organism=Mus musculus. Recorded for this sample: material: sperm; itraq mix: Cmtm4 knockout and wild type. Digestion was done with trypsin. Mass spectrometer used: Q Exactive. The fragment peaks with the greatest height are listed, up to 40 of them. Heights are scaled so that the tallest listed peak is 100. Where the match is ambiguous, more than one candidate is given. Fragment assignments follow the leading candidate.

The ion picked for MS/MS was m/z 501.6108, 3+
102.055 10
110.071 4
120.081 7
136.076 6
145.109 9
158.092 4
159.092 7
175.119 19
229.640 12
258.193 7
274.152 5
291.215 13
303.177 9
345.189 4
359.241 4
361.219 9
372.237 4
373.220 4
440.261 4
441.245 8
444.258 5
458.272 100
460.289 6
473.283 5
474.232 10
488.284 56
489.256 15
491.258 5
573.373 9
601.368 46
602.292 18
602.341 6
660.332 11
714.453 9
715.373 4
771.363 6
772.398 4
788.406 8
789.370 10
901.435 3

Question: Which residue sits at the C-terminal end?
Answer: Arginine, i.e. R.

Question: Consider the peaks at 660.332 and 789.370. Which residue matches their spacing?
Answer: The gap is 129.038, which matches glutamate (E), residue mass 129.043.

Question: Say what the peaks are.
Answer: 102.055 is immonium E | 145.109 is whole tag | 158.092 is y1-NH3 | 175.119 is y1 | 229.640 is y4²⁺ | 258.193 is b1 | 359.241 is b2 | 361.219 is y3 | 440.261 is y4-H2O | 441.245 is y4-NH3 | 458.272 is y4 | 460.289 is a3 | 488.284 is b3 | 573.373 is a4 | 601.368 is b4 | 660.332 is y6 | 714.453 is b5 | 771.363 is y7-H2O | 789.370 is y7

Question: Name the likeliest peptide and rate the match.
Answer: [iTRAQ4plex]-LTELLESDPSVR [confident, 99%]

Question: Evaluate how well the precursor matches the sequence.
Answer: theoretical_mz=501.6109; error=-0.3 ppm.

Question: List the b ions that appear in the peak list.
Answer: b1, b2, b3, b4 and b5.

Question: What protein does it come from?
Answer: Proton-coupled zinc antiporter SLC30A9, mitochondrial (Slc30a9, Q5IRJ6), residues 461 to 472.